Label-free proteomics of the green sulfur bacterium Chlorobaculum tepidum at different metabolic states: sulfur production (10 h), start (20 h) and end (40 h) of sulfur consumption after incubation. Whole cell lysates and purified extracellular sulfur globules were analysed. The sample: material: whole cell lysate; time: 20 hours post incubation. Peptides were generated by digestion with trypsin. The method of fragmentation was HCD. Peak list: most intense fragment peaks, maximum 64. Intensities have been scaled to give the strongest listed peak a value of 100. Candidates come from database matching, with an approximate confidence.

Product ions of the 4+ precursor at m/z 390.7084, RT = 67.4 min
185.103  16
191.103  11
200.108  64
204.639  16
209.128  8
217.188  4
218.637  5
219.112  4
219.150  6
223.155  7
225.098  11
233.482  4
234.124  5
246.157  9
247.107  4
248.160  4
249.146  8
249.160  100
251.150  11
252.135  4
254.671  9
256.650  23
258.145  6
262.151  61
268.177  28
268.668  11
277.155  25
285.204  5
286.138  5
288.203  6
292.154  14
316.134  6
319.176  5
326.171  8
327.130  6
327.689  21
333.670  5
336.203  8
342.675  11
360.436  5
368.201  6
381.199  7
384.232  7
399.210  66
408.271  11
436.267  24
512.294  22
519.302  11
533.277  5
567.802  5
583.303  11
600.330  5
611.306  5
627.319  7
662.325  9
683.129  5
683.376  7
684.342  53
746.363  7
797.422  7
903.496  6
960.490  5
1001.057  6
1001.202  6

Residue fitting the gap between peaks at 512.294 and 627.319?
Gap: 115.025 | Match: aspartate (D) | Residue mass: 115.027

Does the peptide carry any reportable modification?
Yes. Reportable: oxidation on M5.

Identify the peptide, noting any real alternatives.
* KRPAM(+15.99)YIGDIHSR 99%

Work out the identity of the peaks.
[(191.103, "y(3)-H2O^2"), (200.108, "y(3)^2"), (218.637, "b(4)-NH3^2"), (223.155, "int. IH-CO"), (225.098, "int. HS"), (249.160, "int. YI-CO"), (251.150, "int. IH"), (256.650, "y(4)^2"), (262.151, "y(2)"), (268.177, "b(2)-NH3"), (277.155, "int. YI"), (285.204, "b(2)"), (286.138, "int. IGD"), (292.154, "b(5)-NH3^2"), (316.134, "int. PAM(+15.99)"), (333.670, "y(6)-H2O^2"), (342.675, "y(6)^2"), (381.199, "y(3)-H2O"), (399.210, "y(3)"), (436.267, "b(4)-NH3"), (512.294, "y(4)"), (583.303, "b(5)-NH3"), (600.330, "b(5)"), (627.319, "y(5)"), (684.342, "y(6)"), (746.363, "b(6)-NH3"), (797.422, "y(7)"), (960.490, "y(8)")]

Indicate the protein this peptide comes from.
DNA gyrase subunit B (gyrB, Q8KAA3), residues 32 to 44.